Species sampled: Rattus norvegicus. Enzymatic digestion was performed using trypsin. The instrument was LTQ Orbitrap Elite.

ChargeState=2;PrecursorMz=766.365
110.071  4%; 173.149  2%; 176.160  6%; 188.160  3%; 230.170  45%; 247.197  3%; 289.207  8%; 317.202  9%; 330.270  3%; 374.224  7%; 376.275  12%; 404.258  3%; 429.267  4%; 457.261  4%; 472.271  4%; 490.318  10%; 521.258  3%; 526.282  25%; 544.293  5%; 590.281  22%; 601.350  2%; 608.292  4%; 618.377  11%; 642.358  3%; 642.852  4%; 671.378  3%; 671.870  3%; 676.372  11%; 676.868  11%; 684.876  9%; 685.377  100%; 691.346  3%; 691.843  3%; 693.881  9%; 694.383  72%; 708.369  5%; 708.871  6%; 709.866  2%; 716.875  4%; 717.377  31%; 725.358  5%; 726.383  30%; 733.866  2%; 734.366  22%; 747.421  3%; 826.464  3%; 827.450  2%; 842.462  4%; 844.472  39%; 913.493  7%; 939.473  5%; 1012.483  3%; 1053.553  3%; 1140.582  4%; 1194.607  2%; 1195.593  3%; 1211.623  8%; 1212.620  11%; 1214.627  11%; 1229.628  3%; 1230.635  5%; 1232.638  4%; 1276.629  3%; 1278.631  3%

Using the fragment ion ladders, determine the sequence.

For precursor m/z 766.365 and charge 2+: neutral mass 1530.715 Da.

y ladder (C-terminus first), start = water + proton (19.018):
y1 376.275: +357.257 = K(+229.16)
y2 490.318: +114.043 = N
y3 618.377: +128.059 = Q
y4 747.421: +129.044 = E
y5 844.472: +97.051 = P
What remains between the final y ion and the whole peptide (MH+)? 687.25 = an open gap

The b series goes from the N-terminus, and its starting value is a proton (1.007):
b1 317.202: +316.195 = S with the terminal +229.16
b2 374.224: +57.022 = G
b3 521.258: +147.034 = M(+15.99)

Across the two ladders, b 521.258 to the complement of y 844.472: 167.00 = S(+79.97)

The peptide comes out as (tmt)-SGM(ox)S(ph)PEQNK(tmt), calculated mass 1530.716 Da.

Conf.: 0.99
Assignments: whole tag = 230.170 | a1 = 289.207 | b1 = 317.202 | b2 = 374.224 | y1 = 376.275 | b3-CH4SO = 457.261 | y2 = 490.318 | b3 = 521.258 | b4-H3PO4 = 590.281 | y3-NH3 = 601.350 | y3 = 618.377 | p-H3PO4++ = 717.377 | p-CH4SO++ = 734.366 | y4 = 747.421 | y5-H2O = 826.464 | y5-NH3 = 827.450 | y5 = 844.472 | y6-H3PO4 = 913.493